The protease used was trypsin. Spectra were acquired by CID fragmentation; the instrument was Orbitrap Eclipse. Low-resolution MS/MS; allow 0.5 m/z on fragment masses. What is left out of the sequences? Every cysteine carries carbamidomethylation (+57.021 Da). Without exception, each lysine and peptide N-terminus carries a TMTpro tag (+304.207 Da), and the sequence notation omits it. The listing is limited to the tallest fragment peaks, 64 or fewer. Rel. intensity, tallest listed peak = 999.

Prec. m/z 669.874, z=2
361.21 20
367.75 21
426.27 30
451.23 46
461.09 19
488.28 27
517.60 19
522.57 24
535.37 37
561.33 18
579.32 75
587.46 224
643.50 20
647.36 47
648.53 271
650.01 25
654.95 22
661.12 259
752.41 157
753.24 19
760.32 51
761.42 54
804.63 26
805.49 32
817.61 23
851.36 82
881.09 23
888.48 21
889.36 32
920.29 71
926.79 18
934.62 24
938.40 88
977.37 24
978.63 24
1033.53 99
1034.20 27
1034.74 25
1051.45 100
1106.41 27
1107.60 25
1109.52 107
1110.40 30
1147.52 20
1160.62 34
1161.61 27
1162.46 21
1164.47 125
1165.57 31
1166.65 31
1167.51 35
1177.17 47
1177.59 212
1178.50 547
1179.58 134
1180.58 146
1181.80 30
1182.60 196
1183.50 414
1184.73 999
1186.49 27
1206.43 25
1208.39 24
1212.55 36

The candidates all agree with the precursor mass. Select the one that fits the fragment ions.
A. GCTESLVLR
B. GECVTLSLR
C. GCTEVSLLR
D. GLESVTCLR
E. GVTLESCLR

GCTEVSLLR (C). How many b and y ions match? 7 for A, 5 for B, 10 for C, 5 for D and 6 for E.

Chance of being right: 99%
Marked peaks:
m/z 488.28: y4
m/z 587.46: y5
m/z 977.37: y8
m/z 752.41: b4
m/z 851.36: b5
m/z 938.40: b6
m/z 1051.45: b7
m/z 1164.47: b8
m/z 920.29: b6-H2O
m/z 1033.53: b7-H2O
m/z 661.12: p-H2O^2
m/z 753.24: b4+i
m/z 1165.57: b8+i